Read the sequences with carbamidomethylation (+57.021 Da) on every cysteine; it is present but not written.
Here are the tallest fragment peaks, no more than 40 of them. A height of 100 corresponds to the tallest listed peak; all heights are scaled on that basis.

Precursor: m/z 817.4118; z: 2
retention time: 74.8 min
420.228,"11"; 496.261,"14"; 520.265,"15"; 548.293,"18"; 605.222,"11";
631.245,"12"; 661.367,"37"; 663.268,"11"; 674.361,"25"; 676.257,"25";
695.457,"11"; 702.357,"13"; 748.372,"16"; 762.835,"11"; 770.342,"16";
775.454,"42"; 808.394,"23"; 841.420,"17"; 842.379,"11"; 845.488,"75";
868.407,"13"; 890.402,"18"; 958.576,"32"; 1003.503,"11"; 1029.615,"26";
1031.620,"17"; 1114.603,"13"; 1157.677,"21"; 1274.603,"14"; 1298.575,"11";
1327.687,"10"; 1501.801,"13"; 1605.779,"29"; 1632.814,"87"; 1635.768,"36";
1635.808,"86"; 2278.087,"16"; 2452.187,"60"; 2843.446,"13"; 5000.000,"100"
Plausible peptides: {"MSEEQALAILQICK": "fairly confident"}
Mods: only the fixed ones
Chemical formula: C69H120N18O23S2
Error: -7.6 ppm
Explained intensity: 27%
Bonds covered: 8 of 13
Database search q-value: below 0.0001
Neutral mass: 1632.809 Da
Stretches of unproven order: M1-E4, A8-I9, C13-K14
Marked peaks:
  420.23 y3
  548.29 y4
  605.22 b5
  661.37 y5
  676.26 b6
  842.38 b8-H2O
  845.49 y7
  958.58 y8
  1029.62 y9
  1157.68 y10
  1327.69 b12

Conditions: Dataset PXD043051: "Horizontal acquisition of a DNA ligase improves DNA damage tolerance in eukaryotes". Species of origin: Adineta vaga. Conditions of this sample: material: whole animal soluble protein extract. Digestion enzyme: trypsin. Measured on timsTOF Pro.